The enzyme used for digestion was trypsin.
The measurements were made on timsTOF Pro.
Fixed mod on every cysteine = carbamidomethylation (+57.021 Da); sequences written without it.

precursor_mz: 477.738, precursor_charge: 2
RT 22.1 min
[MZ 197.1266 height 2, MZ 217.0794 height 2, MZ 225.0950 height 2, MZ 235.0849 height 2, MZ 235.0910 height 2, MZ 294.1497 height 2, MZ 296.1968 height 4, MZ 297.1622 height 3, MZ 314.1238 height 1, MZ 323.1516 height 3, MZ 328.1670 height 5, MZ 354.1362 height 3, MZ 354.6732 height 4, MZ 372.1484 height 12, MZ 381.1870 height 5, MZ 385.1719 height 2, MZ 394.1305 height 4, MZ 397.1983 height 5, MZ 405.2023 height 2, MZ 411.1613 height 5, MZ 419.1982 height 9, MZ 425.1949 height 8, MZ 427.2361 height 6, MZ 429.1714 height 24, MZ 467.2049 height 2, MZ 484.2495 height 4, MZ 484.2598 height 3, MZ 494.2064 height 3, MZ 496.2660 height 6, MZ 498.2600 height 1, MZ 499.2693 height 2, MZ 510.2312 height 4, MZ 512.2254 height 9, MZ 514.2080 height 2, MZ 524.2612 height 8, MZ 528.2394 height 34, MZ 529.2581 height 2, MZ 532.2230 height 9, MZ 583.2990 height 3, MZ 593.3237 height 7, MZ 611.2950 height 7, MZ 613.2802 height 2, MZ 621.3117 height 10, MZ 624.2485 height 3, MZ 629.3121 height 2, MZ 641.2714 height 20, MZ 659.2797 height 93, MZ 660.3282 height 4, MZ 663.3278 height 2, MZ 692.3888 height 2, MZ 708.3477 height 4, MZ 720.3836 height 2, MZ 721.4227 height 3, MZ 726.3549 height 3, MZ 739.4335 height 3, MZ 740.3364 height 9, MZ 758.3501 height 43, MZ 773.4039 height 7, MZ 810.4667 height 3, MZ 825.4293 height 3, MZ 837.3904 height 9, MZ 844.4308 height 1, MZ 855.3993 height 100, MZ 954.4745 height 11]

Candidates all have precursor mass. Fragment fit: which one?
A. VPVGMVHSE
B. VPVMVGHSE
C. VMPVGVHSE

Selected: B, VPVMVGHSE.

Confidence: 99%
Ion assignments: y2 +SE = 235.0910, y3 +H = 372.1484, y4 +G = 429.1714, y5 +V = 528.2394, y6 +M = 659.2797, y7 +V = 758.3501, y8 +P = 855.3993, b2 +VP = 197.1266, b3 +V = 296.1968, b4 +M = 427.2361, b7 +VGH = 720.3836, y2-H2O = 217.0794, y3-H2O = 354.1362, y4-H2O = 411.1613, y5-H2O = 510.2312, y6-H2O = 641.2714, y7-H2O = 740.3364, y8-H2O = 837.3904, y8-H2O^2+ = 419.1982, a7 = 692.3888, precursor = 954.4745, internal PVM = 328.1670, internal VGHS = 381.1870, internal MVGH = 425.1949, internal PVMVG = 484.2598, internal PVMVGH = 621.3117